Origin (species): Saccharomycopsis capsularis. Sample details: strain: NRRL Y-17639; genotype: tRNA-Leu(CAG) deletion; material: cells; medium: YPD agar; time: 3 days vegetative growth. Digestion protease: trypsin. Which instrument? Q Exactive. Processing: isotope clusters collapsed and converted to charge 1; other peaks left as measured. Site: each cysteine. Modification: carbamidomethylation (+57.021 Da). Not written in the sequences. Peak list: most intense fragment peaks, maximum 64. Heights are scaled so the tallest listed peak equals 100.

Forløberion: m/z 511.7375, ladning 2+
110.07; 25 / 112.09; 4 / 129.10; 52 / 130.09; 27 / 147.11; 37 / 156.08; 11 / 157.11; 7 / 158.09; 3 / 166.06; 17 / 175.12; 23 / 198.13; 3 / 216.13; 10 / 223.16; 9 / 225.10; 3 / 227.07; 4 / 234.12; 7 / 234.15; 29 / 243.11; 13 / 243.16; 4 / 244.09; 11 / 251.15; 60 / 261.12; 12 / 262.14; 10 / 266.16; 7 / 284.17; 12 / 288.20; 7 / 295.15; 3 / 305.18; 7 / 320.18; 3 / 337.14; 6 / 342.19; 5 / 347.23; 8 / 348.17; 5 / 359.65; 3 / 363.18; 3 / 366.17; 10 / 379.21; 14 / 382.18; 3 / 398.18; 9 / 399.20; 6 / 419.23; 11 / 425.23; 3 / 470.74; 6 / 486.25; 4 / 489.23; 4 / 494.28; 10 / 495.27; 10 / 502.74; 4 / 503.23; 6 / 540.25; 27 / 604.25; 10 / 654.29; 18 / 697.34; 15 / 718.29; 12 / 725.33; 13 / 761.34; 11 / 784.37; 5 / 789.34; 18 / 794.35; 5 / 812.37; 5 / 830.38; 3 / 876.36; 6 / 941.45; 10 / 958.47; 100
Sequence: RNAM[Oxidation]DNASK, 0.99
PTMs: oxidation on M4 | Molecular formula: C38H67N15O16S | Calculated monoisotopic mass: 1021.4611 Da | Precursor mass error: -0.6 ppm | Matched intensity: 38% | Backbone bonds with an ion: 6 of 8 | Observed mass: 1021.460 Da
Identified fragments: 112.09 imm(R-NH3), 129.10 y1-H2O, 130.09 y1-NH3, 147.11 y1, 216.13 y2-H2O, 234.15 y2, 243.16 a2, 305.18 y3, 342.19 b3, 359.65 b6²⁺, 419.23 y4, 425.23 b4-CH4SO, 489.23 b4, 502.74 parent-H2O²⁺, 503.23 parent-NH3²⁺, 540.25 b5-CH4SO, 604.25 b5, 718.29 b6, 725.33 b7-CH4SO, 761.34 a7, 789.34 b7, 812.37 b8-CH4SO, 876.36 b8